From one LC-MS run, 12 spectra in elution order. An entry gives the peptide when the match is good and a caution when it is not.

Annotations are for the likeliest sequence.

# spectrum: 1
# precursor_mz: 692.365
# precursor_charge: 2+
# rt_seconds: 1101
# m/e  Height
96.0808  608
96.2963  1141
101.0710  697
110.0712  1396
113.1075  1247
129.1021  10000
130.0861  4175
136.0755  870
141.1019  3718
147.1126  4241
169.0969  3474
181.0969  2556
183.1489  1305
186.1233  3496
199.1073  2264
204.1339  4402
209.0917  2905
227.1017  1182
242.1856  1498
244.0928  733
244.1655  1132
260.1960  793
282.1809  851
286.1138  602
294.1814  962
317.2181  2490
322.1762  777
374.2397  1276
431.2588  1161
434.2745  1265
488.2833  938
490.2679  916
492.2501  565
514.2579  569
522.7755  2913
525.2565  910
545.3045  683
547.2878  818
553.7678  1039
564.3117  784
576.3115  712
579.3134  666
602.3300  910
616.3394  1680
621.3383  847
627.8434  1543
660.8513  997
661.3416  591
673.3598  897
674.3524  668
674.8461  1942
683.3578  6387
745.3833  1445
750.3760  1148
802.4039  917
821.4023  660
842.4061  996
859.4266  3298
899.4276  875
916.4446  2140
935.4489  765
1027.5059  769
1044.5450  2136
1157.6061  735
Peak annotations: y1-H2O = 129.10; y1-NH3 = 130.09; y1 = 147.11; a2 = 199.11; b2-H2O = 209.09; b2 = 227.10; y2-H2O = 242.19; internal NE = 244.09; y2 = 260.20; internal NNG = 286.11; y3 = 317.22; b3-H2O = 322.18; y4 = 431.26; y9-NH3^2 = 514.26; y9^2 = 522.78; b9-H2O^2 = 525.26; y5 = 545.30; b10-H2O^2 = 553.77; y10^2 = 579.31; y6 = 616.34; b5-H2O = 621.34; y11^2 = 627.84; p-H2O^2 = 683.36; y7 = 745.38; b6-H2O = 750.38; y8-NH3 = 842.41; y8 = 859.43; b8-H2O = 935.45; y9-NH3 = 1027.51; y9 = 1044.55
Top hit: EPIK(cam)NEANNGLK
How sure: tentative
Also possible: EPIKNE(cam)ANNGLK [doubtful]

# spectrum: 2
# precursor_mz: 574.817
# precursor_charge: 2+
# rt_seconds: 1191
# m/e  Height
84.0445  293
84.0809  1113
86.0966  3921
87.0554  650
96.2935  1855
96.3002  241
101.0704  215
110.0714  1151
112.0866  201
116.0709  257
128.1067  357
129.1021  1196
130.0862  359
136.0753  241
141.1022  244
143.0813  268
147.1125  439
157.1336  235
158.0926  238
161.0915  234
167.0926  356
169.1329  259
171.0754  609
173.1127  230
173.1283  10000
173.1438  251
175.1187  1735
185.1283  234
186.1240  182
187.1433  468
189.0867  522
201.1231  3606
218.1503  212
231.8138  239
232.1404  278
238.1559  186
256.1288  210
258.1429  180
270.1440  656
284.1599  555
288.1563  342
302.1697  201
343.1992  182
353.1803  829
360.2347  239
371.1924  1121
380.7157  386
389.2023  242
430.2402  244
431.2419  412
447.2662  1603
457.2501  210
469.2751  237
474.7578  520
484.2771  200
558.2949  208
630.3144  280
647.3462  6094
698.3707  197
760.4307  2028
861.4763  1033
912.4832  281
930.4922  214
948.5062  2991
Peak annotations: imm E-H2O = 84.04; imm L/I = 86.10; imm R-NH3 = 112.09; internal IA-CO = 157.13; y1-NH3 = 158.09; internal ST-CO = 161.09; internal ST-H2O = 171.08; a2 = 173.13; y1 = 175.12; internal IA = 185.13; internal ST = 189.09; b2 = 201.12; b3-H2O = 270.14; internal IST-H2O = 284.16; b3 = 288.16; internal IST = 302.17; y2 = 360.23; b4-H2O = 371.19; y6^2 = 380.72; b4 = 389.20; y3-NH3 = 430.24; y7^2 = 431.24; y3 = 447.27; y8^2 = 474.76; b5-H2O = 484.28; y4-H2O = 558.29; y5-NH3 = 630.31; y5 = 647.35; y6 = 760.43; y7 = 861.48; y8-H2O = 930.49; y8 = 948.51
Top hit: SISTIAESK(cam)R
How sure: leaning

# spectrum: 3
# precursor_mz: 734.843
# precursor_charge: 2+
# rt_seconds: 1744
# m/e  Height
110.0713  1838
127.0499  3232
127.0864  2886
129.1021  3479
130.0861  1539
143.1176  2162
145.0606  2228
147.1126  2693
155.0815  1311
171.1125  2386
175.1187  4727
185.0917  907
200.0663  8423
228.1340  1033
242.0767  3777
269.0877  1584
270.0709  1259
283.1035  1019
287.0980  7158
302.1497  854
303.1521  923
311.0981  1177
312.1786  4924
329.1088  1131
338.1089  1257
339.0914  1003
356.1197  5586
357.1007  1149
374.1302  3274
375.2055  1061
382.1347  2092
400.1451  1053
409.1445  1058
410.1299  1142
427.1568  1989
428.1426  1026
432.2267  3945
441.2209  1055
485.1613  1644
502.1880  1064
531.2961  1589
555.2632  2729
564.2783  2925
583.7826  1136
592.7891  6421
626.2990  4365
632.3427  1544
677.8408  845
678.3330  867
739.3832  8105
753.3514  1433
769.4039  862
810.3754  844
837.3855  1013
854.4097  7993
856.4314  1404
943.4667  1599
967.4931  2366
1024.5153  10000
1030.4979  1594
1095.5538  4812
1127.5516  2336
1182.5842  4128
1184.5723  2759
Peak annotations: imm H = 110.07; internal GL-CO = 143.12; a1 = 145.06; internal GL = 171.11; y1 = 175.12; b2-H2O = 269.09; b2-NH3 = 270.07; b2 = 287.10; y2 = 312.18; b3-H2O = 356.12; b3-NH3 = 357.10; b3 = 374.13; b4-H2O = 427.16; b4-NH3 = 428.14; y3 = 441.22; b5-NH3 = 485.16; b5 = 502.19; y4 = 555.26; y5 = 626.30; y6 = 739.38; y7-NH3 = 837.39; y7 = 854.41; y8 = 967.49; y9 = 1024.52; y10 = 1095.55; y11 = 1182.58
Top hit: (cam)-DNSAGLDLANEHR
How sure: tentative
Also possible: D(cam)NSAGLDLANEHR [doubtful]

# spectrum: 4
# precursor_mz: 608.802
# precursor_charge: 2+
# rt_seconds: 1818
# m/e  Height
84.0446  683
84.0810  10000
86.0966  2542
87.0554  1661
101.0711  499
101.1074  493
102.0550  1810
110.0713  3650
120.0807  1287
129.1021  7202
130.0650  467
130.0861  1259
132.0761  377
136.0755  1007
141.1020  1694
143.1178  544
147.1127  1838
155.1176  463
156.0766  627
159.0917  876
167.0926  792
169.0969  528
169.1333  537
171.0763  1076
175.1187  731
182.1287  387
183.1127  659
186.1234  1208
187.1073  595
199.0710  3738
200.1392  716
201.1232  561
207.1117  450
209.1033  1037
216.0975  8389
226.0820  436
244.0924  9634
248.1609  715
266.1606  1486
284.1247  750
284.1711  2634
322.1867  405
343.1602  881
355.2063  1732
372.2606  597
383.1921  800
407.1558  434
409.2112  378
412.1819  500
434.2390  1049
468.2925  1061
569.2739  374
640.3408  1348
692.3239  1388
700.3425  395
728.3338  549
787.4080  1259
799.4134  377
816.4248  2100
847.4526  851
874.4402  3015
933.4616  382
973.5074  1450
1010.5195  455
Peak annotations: imm E-H2O = 84.04; imm K-NH3 = 84.08; imm L/I = 86.10; a1 = 87.06; imm K = 101.11; imm E = 102.06; imm H = 110.07; imm F = 120.08; y1-H2O = 129.10; y1-NH3 = 130.09; y1 = 147.11; internal VS-H2O = 169.10; internal VS = 187.11; internal AH = 209.10; a2 = 216.10; b2-H2O = 226.08; b2 = 244.09; y2-H2O = 266.16; y2 = 284.17; internal IAH = 322.19; b3 = 343.16; y3 = 355.21; internal SFGD = 407.16; b4-H2O = 412.18; y4 = 468.29; y6 = 640.34; y7 = 787.41; y8 = 874.44; y9 = 973.51
Top hit: (cam)-GEVSFGDIAHK
How sure: tentative
Also possible: GE(cam)VSFGDIAHK [doubtful]

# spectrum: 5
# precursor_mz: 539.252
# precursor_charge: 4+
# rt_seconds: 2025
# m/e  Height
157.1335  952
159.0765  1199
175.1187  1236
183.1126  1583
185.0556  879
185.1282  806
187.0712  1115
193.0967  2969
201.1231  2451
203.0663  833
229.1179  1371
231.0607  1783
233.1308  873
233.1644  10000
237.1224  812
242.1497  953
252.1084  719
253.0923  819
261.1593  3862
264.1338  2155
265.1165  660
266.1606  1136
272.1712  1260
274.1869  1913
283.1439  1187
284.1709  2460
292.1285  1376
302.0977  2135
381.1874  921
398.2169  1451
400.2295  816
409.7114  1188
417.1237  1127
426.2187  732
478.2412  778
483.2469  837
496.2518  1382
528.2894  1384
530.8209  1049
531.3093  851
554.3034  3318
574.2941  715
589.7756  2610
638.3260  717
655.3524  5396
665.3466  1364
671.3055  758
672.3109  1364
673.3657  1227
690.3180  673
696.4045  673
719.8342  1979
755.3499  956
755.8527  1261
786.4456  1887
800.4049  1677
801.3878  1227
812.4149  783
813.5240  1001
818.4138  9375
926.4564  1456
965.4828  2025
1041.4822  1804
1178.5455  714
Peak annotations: y1 = 175.12; a2 = 201.12; b2 = 229.12; y2 = 272.17; y3 = 400.23; y4 = 528.29; y9^2 = 589.78; y5 = 665.35; y10^2 = 671.31; y11^2 = 719.83; y12^2 = 755.35; y12^2+i = 755.85; y6 = 812.41; y7 = 926.46; y8 = 1041.48; y9 = 1178.55
Top hit: LDDADIAPYHDNFHQQPR with an M+2 precursor
How sure: confident

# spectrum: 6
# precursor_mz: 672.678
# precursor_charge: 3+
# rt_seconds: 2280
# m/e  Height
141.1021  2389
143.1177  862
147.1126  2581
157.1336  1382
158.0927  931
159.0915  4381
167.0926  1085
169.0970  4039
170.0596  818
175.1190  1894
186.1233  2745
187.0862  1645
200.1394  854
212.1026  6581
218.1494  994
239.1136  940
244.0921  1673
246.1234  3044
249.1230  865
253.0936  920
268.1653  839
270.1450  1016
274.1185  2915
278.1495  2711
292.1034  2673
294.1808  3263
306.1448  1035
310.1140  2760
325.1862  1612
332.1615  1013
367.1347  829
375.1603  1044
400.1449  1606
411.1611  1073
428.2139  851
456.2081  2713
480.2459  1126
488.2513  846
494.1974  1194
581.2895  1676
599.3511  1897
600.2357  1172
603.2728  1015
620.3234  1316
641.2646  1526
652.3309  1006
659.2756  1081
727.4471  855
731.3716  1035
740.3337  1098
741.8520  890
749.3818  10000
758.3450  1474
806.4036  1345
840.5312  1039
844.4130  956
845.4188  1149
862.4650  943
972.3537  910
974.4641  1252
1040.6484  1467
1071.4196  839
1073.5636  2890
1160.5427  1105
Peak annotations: y1 = 147.11; internal PAT = 270.15; b3-H2O = 292.10; y2 = 294.18; b3 = 310.11; internal PNI = 325.19; b4 = 411.16; internal PATGE = 456.21; y4 = 480.25; b5-H2O = 494.20; y5 = 581.29; internal PATGEF = 603.27; b6-H2O = 641.26; y6 = 652.33; b6 = 659.28; y7-H2O = 731.37; b7-H2O = 740.33; y7 = 749.38; b7 = 758.35; y8 = 862.47; y10 = 1073.56
Top hit: GDHTTFVK(cam)PNIPATGEFK
How sure: fairly confident

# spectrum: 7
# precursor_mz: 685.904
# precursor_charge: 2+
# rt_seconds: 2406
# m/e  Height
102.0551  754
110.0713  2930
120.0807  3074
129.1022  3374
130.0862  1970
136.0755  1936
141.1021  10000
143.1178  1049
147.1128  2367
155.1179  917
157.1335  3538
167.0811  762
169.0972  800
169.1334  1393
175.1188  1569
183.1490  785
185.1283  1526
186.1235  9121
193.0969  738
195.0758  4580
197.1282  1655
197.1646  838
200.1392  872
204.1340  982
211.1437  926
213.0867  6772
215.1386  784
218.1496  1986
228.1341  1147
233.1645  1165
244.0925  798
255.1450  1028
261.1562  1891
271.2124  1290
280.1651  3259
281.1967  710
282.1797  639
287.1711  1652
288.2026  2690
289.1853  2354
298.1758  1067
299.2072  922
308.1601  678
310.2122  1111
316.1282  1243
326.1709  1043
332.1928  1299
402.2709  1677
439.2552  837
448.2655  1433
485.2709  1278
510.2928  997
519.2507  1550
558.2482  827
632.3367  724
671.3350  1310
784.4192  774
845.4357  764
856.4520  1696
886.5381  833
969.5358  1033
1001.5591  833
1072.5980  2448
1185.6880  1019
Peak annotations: y1-H2O = 129.10; y1-NH3 = 130.09; y1 = 147.11; b1 = 186.12; y2-H2O = 200.14; y2 = 218.15; a2 = 271.21; b2-H2O = 281.20; b2-NH3 = 282.18; y3 = 289.19; b2 = 299.21; y4 = 402.27; b4 = 485.27; b8 = 856.45; y9 = 886.54; b9 = 969.54; y10 = 1001.56; y11 = 1072.60; y12 = 1185.69
Top hit: (cam)-KLADSGLNIIAAK
How sure: leaning
Also possible: K(cam)LADSGLNIIAAK [doubtful]

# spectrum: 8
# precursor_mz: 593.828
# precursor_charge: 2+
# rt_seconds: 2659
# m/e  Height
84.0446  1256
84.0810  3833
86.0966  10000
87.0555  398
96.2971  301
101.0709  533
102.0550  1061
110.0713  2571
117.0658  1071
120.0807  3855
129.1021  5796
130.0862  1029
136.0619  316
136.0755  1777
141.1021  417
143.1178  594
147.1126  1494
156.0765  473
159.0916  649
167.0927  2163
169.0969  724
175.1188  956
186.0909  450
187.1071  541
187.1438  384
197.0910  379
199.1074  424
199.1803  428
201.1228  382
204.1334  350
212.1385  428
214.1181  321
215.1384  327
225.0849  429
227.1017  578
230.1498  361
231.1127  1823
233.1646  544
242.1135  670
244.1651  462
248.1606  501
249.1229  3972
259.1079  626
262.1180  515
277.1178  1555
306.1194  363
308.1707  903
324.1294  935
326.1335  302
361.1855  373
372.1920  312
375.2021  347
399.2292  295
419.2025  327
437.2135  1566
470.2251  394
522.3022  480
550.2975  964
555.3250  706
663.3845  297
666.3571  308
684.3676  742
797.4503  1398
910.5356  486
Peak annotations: imm E-H2O = 84.04; imm K-NH3 = 84.08; imm L/I = 86.10; a1 = 102.06; imm H = 110.07; imm F = 120.08; y1-H2O = 129.10; y1-NH3 = 130.09; y1 = 147.11; internal LT-CO = 187.14; internal LT = 215.14; y2-H2O = 230.15; y2 = 248.16; a2 = 249.12; b2-H2O = 259.11; b2 = 277.12; internal EH(cam)-H2O = 306.12; internal H(cam)L = 308.17; internal EH(cam) = 324.13; b3-H2O = 372.19; y6^2 = 399.23; internal LEH(cam)-H2O = 419.20; internal LEH(cam) = 437.21; internal ILEH(cam) = 550.30; y4 = 555.33; y5-H2O = 666.36; y5 = 684.37; y6 = 797.45; y7 = 910.54
Top hit: EFILEH(cam)LTK
How sure: leaning

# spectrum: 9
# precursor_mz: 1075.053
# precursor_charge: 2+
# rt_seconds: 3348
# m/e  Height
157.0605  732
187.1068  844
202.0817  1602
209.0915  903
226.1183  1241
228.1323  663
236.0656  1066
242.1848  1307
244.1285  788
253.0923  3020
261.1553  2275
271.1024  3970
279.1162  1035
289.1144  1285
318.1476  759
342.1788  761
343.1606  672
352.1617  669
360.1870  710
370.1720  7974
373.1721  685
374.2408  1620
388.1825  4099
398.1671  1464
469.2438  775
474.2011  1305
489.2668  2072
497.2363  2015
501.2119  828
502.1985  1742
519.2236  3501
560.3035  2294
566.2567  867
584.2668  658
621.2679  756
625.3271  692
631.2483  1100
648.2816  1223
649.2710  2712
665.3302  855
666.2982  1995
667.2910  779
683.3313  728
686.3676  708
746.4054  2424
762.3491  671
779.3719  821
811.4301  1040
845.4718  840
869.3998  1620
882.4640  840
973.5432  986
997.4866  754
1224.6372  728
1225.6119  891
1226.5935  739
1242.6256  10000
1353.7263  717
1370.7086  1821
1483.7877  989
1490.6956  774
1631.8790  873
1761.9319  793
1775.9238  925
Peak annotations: internal SV = 187.11; b2 = 202.08; internal QV = 228.13; internal LK = 242.18; y2-NH3 = 244.13; y2 = 261.16; b3-H2O = 271.10; internal MF = 279.12; b3 = 289.11; internal SVM = 318.15; internal DQV = 343.16; a4 = 360.19; b4-H2O = 370.17; internal SVAD = 373.17; y3 = 374.24; b4 = 388.18; internal PGDQ = 398.17; y4 = 489.27; internal PGDQV = 497.24; b5-H2O = 501.21; b5 = 519.22; y5 = 560.30; internal PGDQVS = 584.27; b6-H2O = 648.28; b6 = 666.30; y7 = 746.41; b7 = 779.37; y8 = 845.47; y9 = 973.54; y12-H2O = 1224.64; y12-NH3 = 1225.61; y12 = 1242.63; y13 = 1370.71; y16 = 1761.93
Top hit: (cam)-GSSVMFLKPGDQVSVADLNK
How sure: leaning

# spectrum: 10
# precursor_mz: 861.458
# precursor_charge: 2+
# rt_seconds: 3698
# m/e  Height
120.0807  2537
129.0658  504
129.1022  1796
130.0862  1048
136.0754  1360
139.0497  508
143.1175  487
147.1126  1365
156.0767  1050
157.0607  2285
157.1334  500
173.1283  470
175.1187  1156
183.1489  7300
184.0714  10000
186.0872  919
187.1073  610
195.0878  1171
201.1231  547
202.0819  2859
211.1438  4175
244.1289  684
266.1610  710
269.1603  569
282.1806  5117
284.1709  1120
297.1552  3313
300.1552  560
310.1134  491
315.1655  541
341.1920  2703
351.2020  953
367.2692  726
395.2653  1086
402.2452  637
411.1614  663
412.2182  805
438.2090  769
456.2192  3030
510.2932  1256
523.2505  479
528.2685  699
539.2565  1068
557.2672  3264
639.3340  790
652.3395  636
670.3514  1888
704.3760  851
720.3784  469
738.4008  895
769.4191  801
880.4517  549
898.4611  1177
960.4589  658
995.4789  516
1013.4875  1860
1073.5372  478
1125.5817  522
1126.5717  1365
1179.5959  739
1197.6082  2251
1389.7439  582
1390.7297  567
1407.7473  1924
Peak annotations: y1-H2O = 129.10; y1-NH3 = 130.09; y1 = 147.11; internal SL-CO = 173.13; internal LP-CO = 183.15; b2-H2O = 184.07; internal GH = 195.09; internal SL = 201.12; b2 = 202.08; internal LP = 211.14; y2-H2O = 266.16; internal PIA = 282.18; y2 = 284.17; b3-H2O = 297.16; internal ALD = 300.16; internal DGH = 310.11; b3 = 315.17; y3 = 341.19; internal LPIA = 395.27; internal TDGH = 411.16; b4 = 412.22; y4-H2O = 438.21; y4 = 456.22; internal PIALD = 510.29; y5-H2O = 539.26; y5 = 557.27; internal PIALDE = 639.33; y6-H2O = 652.34; y6 = 670.35; y13^2 = 704.38; y7 = 769.42; y8-H2O = 880.45; y8 = 898.46; y9-H2O = 995.48; y9 = 1013.49; y10 = 1126.57; y11-H2O = 1179.60; y11 = 1197.61; y13-H2O = 1389.74; y13-NH3 = 1390.73; y13 = 1407.75
Top hit: (cam)-GSLPIALDEVITDGHK
How sure: leaning

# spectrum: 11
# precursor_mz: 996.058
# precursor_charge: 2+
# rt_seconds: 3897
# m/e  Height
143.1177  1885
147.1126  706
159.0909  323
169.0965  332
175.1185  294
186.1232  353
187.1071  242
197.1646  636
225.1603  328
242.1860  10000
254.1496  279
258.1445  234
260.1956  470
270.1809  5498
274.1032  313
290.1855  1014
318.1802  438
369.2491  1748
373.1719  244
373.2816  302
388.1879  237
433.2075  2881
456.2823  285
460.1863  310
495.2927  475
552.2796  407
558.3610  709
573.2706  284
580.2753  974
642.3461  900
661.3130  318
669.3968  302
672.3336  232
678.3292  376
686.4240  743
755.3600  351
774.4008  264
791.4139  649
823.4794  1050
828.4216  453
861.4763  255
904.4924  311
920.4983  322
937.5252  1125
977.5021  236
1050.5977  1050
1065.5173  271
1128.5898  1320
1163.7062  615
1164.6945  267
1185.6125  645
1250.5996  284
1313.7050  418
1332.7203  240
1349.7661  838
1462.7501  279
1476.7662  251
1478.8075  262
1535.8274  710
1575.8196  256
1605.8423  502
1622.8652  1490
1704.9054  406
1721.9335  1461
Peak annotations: y1 = 147.11; imm W = 159.09; internal VS-H2O = 169.10; internal VS = 187.11; a2 = 242.19; y2 = 260.20; b2 = 270.18; internal SGE = 274.10; b3 = 369.25; internal VSGE = 373.17; y3 = 373.28; b4 = 456.28; internal SGEW = 460.19; b5-H2O = 495.29; y5 = 558.36; b6 = 642.35; y6-NH3 = 669.40; y6 = 686.42; y7 = 823.48; b7 = 828.42; y15^2 = 861.48; y8-NH3 = 920.50; y8 = 937.53; y9 = 1050.60; y11 = 1349.77; y12 = 1478.81; y13 = 1535.83; y14-NH3 = 1605.84; y14 = 1622.87; y15-NH3 = 1704.91; y15 = 1721.93
Top hit: (cam)-VIVSGEWLLNHQGQLIK
How sure: leaning

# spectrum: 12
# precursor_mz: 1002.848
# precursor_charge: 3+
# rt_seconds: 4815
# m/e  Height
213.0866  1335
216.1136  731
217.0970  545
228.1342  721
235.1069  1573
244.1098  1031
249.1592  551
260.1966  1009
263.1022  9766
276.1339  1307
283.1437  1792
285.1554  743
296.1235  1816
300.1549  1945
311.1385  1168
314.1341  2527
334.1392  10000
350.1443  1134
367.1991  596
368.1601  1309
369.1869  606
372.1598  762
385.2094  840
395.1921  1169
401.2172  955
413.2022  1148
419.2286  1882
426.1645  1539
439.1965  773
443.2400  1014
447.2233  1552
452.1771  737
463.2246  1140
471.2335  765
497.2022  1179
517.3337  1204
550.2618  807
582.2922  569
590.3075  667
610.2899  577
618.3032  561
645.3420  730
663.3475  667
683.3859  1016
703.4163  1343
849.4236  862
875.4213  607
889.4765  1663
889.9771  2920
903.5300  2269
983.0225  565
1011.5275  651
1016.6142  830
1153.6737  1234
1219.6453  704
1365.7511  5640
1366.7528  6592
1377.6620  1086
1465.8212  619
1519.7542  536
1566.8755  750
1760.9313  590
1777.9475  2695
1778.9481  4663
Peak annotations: internal PD = 213.09; internal GW-CO = 216.11; internal GAV = 228.13; a2 = 235.11; internal GW = 244.11; y2 = 260.20; b2 = 263.10; internal FGA = 276.13; internal YF-CO = 283.14; internal GAVG = 285.16; internal PDT-H2O = 296.12; internal DAI = 300.15; internal YF = 311.14; internal PDT = 314.13; b3 = 334.14; internal PDH = 350.14; internal YFG = 368.16; internal PDTV = 413.20; a4 = 419.23; internal YFGA = 439.20; b4 = 447.22; y5 = 517.33; internal PDHIS = 550.26; a5 = 582.29; b5 = 610.29; internal PDHISL = 663.35; y12^2 = 683.39; y6 = 703.42; y16^2 = 889.48; y16^2+i = 889.98; y8 = 903.53; y9 = 1016.61; y10 = 1153.67; y12 = 1365.75; y12+i = 1366.75; y16-NH3 = 1760.93; y16 = 1777.95; y16+i = 1778.95
Top hit: FDAIYFGAVGWPDTVPDHISLWGSLLK with an M+2 precursor
How sure: fairly confident

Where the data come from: The material is from Escherichia coli. Digest: trypsin. Instrument: Q Exactive (fragmentation by HCD).